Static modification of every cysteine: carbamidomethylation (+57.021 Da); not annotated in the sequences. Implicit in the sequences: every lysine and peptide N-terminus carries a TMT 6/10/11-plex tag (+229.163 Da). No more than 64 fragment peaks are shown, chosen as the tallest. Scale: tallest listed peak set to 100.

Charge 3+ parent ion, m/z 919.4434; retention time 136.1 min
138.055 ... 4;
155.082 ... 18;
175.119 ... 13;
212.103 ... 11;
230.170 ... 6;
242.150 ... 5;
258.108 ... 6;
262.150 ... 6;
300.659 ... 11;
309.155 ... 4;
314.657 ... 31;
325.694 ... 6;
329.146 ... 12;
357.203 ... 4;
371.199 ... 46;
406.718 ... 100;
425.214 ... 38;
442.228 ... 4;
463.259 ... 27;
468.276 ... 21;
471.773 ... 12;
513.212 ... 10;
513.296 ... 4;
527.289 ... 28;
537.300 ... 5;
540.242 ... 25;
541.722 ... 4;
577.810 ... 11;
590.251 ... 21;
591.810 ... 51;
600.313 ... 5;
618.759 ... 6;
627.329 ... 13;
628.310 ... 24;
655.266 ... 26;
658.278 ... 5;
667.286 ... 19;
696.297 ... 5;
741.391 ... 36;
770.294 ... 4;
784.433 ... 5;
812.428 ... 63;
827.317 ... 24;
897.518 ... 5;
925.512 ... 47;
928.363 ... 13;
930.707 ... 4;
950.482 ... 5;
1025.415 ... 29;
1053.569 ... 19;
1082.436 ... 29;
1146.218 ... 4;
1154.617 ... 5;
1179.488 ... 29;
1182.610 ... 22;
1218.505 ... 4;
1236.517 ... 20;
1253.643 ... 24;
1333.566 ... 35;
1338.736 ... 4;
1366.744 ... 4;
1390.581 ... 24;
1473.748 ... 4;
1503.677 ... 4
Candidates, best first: {"THCLALQEALGPGPGPTGDDDYSR": "99%"}
Mods: only the fixed ones
Monoisotopic mass: 2755.3074 Da
Explained intensity: 93%
Precursor neutral mass: 2755.308 Da
Peak identities:
| m/z | ion |
|---|---|
| 155.08 | internal GP |
| 175.12 | y1 |
| 212.10 | internal GPG |
| 230.17 | intact tag |
| 242.15 | internal LQ |
| 258.11 | internal QE |
| 262.15 | y2 |
| 309.16 | internal GPGP |
| 314.66 | b3^2+ |
| 329.15 | internal QEA |
| 371.20 | b4^2+ |
| 406.72 | b5^2+ |
| 425.21 | y3 |
| 442.23 | internal ALQE |
| 463.26 | b6^2+ |
| 468.28 | b2 |
| 513.21 | y9^2+ |
| 527.29 | b7^2+ |
| 540.24 | y4 |
| 541.72 | y10^2+ |
| 590.25 | y11^2+ |
| 591.81 | b8^2+ |
| 600.31 | a3 |
| 618.76 | y12^2+ |
| 627.33 | b9^2+ |
| 628.31 | b3 |
| 655.27 | y5 |
| 658.28 | y13-H2O^2+ |
| 667.29 | y13^2+ |
| 741.39 | b4 |
| 770.29 | y6 |
| 784.43 | a5 |
| 812.43 | b5 |
| 827.32 | y7 |
| 897.52 | a6 |
| 925.51 | b6 |
| 928.36 | y8 |
| 1025.42 | y9 |
| 1053.57 | b7 |
| 1082.44 | y10 |
| 1154.62 | a8 |
| 1179.49 | y11 |
| 1182.61 | b8 |
| 1218.51 | y12-H2O |
| 1236.52 | y12 |
| 1253.64 | b9 |
| 1333.57 | y13 |
| 1338.74 | a10 |
| 1366.74 | b10 |
| 1390.58 | y14 |
| 1503.68 | y15 |

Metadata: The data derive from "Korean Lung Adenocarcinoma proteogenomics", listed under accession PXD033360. The sample material stems from Homo sapiens. Experimental condition: material: lung tissue; clinical group: never-smoker lung adenocarcinoma without EGFR or ALK alteration; extract: tryptic peptides, high-pH reversed-phase fraction, global proteome; fraction: 7. The protease here was trypsin. Acquisition details: instrument Q Exactive, fragmentation HCD.